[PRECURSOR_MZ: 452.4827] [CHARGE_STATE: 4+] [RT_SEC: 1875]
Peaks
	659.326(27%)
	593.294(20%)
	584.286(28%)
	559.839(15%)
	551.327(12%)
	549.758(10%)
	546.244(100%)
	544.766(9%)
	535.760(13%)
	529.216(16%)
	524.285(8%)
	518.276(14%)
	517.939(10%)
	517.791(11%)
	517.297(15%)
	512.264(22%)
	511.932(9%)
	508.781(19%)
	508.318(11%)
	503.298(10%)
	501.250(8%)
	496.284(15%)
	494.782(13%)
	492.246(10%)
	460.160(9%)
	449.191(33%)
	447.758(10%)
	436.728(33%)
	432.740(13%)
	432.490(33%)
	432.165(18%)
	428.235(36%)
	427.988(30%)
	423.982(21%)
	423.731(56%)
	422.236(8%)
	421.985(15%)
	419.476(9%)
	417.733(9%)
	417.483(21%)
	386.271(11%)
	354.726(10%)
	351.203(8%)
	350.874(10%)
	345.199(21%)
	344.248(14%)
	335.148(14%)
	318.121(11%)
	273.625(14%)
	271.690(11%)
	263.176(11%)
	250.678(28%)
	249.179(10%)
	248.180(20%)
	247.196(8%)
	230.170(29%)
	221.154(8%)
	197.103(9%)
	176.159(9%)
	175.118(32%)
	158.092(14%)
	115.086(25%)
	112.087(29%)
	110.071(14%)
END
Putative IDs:
* (tmt)-RRPS(ph)EGRLPNC(cam)R, near certain
Calculated monoisotopic mass: 1805.9035 Da
Error: -1.0 ppm
Share of listed intensity explained: 48%
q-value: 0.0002
Protein: Retinoic acid-induced protein 1 (RAI1, Q7Z5J4)
Species: Homo sapiens
Peak labels: 175.118 = y1 +R; 335.148 = y2 +C(cam); 449.191 = y3 +N; 546.244 = y4 +P; 273.625 = y4(2+); 659.326 = y5 +L; 436.728 = y7(2+) +GR; 501.250 = y8(2+) +E; 386.271 = b1 +(tmt)-R; 271.690 = b2(2+) +R; 158.092 = y1-NH3; 318.121 = y2-NH3; 432.165 = y3-NH3; 529.216 = y4-NH3; 492.246 = y8-H2O(2+); 535.760 = y9-H3PO4(2+); 584.286 = y10-H3PO4(2+); 263.176 = b2-NH3(2+); 354.726 = b4-H3PO4(2+); 447.758 = b6-H3PO4(2+); 427.988 = p-H3PO4(4+); 112.087 = immonium R-NH3; 230.170 = whole tag; 428.235 = p-H3PO4(4+) M+1

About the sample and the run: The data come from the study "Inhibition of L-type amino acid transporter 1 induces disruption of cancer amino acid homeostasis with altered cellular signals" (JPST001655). Biological source: Homo sapiens. Experimental condition: material: biliary tract cancer cells; strain: KKU-213; time: 30 min; extract: Fe(III)-IMAC phosphopeptide enrichment. The proteins had been digested by trypsin. The instrument in this experiment was Q Exactive.